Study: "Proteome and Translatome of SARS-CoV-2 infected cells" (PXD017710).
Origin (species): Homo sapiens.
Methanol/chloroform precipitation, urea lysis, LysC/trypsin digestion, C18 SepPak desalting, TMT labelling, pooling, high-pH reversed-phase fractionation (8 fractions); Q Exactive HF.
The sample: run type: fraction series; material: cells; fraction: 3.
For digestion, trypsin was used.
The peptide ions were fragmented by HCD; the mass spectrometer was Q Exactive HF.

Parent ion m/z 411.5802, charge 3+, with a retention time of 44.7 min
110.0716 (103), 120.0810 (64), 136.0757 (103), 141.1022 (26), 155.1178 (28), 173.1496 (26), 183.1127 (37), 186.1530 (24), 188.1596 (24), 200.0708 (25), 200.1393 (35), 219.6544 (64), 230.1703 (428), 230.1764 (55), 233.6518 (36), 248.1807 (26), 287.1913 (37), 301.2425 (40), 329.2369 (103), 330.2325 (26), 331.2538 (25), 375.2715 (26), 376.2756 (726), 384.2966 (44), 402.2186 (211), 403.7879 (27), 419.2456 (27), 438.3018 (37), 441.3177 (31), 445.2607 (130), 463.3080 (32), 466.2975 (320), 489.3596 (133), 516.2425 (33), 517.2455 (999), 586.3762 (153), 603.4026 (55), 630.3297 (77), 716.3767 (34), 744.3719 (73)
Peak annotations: {"376.2756": "y1", "489.3596": "y2", "603.4026": "y3", "287.1913": "b1", "402.2186": "b2", "517.2455": "b3", "630.3297": "b4", "744.3719": "b5", "586.3762": "y3-17", "716.3767": "a5", "230.1703": "intact tag"}
Top candidate: [TMT6plex]-GDDINIK[TMT6plex]
Match probability: 99%
Calculated mass: 1231.7178 Da | Error: +0.8 ppm | Backbone bonds with an ion: 6 of 6 | Protein match: Tyrosine-protein phosphatase non-receptor type 2 (PTPN2, P17706) | Taxon: Homo sapiens | Residues the ladder does not order: none